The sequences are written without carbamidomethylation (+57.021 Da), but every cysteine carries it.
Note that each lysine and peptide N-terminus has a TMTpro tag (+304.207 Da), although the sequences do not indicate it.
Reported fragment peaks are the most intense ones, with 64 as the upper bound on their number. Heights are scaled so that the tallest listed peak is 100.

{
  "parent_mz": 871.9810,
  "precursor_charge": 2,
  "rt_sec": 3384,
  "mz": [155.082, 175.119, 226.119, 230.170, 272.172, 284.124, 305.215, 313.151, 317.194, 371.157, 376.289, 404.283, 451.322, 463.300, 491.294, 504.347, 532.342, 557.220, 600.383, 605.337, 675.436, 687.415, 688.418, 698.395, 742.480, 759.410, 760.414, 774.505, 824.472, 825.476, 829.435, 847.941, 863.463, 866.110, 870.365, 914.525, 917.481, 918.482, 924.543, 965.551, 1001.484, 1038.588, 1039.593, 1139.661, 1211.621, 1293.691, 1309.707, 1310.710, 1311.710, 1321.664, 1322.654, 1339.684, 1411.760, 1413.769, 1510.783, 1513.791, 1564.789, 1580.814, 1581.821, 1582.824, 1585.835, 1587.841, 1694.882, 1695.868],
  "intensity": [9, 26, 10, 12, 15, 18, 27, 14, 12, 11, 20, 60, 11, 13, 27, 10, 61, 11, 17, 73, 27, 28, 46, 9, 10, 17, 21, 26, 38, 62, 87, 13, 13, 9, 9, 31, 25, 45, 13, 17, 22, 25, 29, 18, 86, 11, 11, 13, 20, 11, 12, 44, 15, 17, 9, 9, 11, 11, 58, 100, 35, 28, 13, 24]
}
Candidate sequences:
- VQPLGDMGQQLPR (confident)
Mods: only the fixed ones
Chemical formula: C69[13C]7H128N20[15N]2O22S
Theoretical neutral mass: 1741.9470 Da
Share of listed intensity explained: 33%
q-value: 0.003
Taxon: Mus musculus
Peak assignments:
| m/z | ion |
|---|---|
| 175.12 | y1+ |
| 272.17 | y2+ |
| 698.40 | y6+ |
| 829.44 | y7+ |
| 1001.48 | y9+ |
| 1211.62 | y11+ |
| 1339.68 | y12+ |
| 404.28 | b1+ |
| 532.34 | b2+ |
| 742.48 | b4+ |
| 914.53 | b6+ |
| 1321.66 | y12-H2O+ |
| 1322.65 | y12-NH3+ |
| 376.29 | a1+ |
| 504.35 | a2+ |
| 863.46 | parent-NH3++ |
| 305.22 | tag ion |
Another precursor seems to contribute: WNPGASPADTGDVNVHSGIIAAR, charge 3, m/z 870.45; its peaks: y3+ 317.19, y6+ 600.38, b2+ 605.34, y7+ 687.42, b4+ 759.41, y8+ 824.47, b6+ 917.48

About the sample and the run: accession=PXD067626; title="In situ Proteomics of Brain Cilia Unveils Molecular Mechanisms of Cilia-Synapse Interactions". Sampled organism(s): Mus musculus. Enzyme: trypsin. Ions fragmented via HCD.